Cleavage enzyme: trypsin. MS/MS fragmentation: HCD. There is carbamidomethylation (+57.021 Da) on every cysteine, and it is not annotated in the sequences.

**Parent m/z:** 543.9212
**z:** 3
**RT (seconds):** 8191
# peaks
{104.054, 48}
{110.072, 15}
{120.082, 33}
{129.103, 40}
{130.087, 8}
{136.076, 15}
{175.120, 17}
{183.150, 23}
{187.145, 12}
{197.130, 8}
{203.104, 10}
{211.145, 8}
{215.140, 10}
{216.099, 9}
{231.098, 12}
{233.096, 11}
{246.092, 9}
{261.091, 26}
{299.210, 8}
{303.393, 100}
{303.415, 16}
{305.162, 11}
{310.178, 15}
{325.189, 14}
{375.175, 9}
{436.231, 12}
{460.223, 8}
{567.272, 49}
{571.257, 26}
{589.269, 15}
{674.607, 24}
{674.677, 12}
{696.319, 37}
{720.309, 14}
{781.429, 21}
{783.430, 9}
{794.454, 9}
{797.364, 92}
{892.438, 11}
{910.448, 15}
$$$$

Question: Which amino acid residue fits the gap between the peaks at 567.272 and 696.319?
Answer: Observed difference: 129.047. Matching residue: glutamate (E). Residue mass: 129.043.

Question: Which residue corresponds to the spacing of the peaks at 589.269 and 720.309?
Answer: The step is 131.040; methionine (M) has residue mass 131.040 and matches it.

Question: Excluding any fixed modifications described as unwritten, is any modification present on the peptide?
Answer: None to report.

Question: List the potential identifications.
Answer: MELTNMLTEMNFR (0.99)

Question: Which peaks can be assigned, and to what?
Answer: immonium M (104.054), immonium F (120.082), y1 (175.120), internal-LT-CO (187.145), internal-LT-H2O (197.130), internal-TE-CO (203.104), internal-LT (215.140), internal-TN (216.099), internal-TE (231.098), a2 (233.096), internal-NM (246.092), b2 (261.091), y2-NH3 (305.162), y3 (436.231), internal-LTNM (460.223), y4 (567.272), b5-H2O (571.257), b5 (589.269), y5 (696.319), b6 (720.309), y6 (797.364), y7-H2O (892.438), y7 (910.448)

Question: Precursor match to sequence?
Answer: The expected m/z is 543.9193, making the error +3.5 ppm.